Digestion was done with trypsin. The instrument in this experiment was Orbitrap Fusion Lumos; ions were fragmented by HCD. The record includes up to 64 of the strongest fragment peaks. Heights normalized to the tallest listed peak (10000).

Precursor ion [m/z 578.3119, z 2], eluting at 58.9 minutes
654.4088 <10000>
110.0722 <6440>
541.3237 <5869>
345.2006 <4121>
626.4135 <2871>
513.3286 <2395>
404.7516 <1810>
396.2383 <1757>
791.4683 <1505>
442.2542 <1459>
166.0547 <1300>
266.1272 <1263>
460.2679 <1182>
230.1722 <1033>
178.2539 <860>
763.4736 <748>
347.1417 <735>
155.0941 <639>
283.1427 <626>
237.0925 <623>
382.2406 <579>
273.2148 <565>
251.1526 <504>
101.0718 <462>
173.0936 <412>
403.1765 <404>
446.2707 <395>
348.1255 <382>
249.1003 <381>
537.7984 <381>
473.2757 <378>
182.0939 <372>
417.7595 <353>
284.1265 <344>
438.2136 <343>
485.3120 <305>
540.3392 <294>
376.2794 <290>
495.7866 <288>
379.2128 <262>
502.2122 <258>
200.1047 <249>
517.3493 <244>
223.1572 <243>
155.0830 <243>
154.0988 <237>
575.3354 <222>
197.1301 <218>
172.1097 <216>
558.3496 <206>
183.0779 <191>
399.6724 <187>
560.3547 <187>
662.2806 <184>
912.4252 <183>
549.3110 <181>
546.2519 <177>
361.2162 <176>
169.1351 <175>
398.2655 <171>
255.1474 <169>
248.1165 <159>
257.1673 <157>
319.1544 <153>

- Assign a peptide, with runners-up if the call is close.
  (tmt)-DPVLHQAM(ox)
Match confidence: very high

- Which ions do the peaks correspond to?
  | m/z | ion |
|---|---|
| 166.0547 | y1 |
| 237.0925 | y2 |
| 502.2122 | y4 |
| 345.2006 | b1 |
| 442.2542 | b2 |
| 541.3237 | b3 |
| 654.4088 | b4 |
| 791.4683 | b5 |
| 396.2383 | b5^2 |
| 460.2679 | b6^2 |
| 495.7866 | b7^2 |
| 173.0936 | y2-64 |
| 347.1417 | y3-18 |
| 348.1255 | y3-17 |
| 438.2136 | y4-64 |
| 513.3286 | a3 |
| 626.4135 | a4 |
| 763.4736 | a5 |
| 169.1351 | PV-28 internal |
| 172.1097 | QA-28 internal |
| 197.1301 | PV internal |
| 200.1047 | QA internal |
| 223.1572 | LH-28 internal |
| 251.1526 | LH internal |
| 266.1272 | HQ internal |
| 379.2128 | LHQ internal |
| 575.3354 | PVLHQ internal |
| 101.0718 | Q immonium |
| 110.0722 | H immonium |
| 230.1722 | cleaved tag |

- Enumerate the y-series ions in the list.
  y1, y2 and y4.

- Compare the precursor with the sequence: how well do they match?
  m/z (calc) = 578.3051; error = +11.7 ppm.